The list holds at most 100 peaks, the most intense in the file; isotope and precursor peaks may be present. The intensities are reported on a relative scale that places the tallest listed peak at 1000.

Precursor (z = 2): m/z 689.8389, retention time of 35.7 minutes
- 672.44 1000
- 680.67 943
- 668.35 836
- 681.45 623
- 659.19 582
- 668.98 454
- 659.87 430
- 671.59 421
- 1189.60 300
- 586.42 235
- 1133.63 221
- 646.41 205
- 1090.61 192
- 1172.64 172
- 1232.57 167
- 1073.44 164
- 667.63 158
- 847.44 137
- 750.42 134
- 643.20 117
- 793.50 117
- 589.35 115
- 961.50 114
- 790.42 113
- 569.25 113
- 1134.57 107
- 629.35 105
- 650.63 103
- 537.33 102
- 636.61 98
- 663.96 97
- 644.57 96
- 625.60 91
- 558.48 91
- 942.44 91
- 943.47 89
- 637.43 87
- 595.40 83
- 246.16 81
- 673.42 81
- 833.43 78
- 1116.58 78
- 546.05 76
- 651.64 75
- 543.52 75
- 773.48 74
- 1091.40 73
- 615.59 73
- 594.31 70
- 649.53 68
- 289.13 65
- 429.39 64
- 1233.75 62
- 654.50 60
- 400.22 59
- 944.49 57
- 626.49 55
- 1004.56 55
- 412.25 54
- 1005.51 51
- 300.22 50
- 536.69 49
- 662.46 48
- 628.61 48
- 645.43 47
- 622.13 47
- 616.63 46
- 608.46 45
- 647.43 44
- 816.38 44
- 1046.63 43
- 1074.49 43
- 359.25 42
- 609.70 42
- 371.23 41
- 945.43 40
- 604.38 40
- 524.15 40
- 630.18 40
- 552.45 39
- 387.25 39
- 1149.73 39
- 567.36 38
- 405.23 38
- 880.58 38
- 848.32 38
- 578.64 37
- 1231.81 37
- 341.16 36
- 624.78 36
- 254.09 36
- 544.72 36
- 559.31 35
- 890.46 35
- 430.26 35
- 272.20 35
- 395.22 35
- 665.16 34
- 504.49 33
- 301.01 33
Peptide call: no reliable match

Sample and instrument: The sample derives from Bacillus subtilis subsp. subtilis str. 168. Sample conditions: strain: 168 trp+; material: cells; extract: Lys-C digest; method: LTQ Orbitrap Elite, CID. Dissociation method: CID. Low-resolution MS/MS; allow 0.5 m/z on fragment masses.